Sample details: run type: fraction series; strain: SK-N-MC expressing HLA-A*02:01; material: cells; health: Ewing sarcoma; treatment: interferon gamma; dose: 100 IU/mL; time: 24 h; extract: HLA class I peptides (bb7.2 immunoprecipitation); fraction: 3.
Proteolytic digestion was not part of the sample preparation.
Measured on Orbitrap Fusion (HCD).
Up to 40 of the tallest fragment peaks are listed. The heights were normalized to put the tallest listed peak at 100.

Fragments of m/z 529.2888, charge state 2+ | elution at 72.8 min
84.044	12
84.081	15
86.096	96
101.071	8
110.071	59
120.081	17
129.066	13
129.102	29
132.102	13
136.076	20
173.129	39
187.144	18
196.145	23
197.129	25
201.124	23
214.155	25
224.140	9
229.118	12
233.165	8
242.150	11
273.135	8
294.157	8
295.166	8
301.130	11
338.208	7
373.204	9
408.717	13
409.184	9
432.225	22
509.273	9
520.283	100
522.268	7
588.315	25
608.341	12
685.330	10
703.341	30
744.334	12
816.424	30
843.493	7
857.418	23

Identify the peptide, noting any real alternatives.
1. QILDGVHYL (prob. 99%)

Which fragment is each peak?
520.283 -> prec-H2O^2+; 86.096 -> immonium L/I; 110.071 -> immonium H; 703.341 -> y6; 816.424 -> y7; 214.155 -> a2; 588.315 -> y5; 201.124 -> internal LD-CO; 432.225 -> y3; 136.076 -> immonium Y; 132.102 -> y1; 408.717 -> y7^2+; 608.341 -> b6-H2O; 229.118 -> internal LD; 84.044 -> immonium Q-NH3; 301.130 -> internal HY; 242.150 -> b2; 685.330 -> y6-H2O; 373.204 -> b7-H2O^2+; 224.140 -> b2-H2O; 409.184 -> internal DGVH; 509.273 -> b5-H2O; 273.135 -> internal HY-CO; 295.166 -> y2; 101.071 -> a1; 294.157 -> internal GVH; 338.208 -> b3-NH3

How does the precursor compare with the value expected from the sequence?
Error +2.5 ppm vs. calculated m/z 529.2875.

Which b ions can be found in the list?
b2.

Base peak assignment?
At m/z 520.283 the ion is prec-H2O^2+, which denotes the whole peptide after loss of water.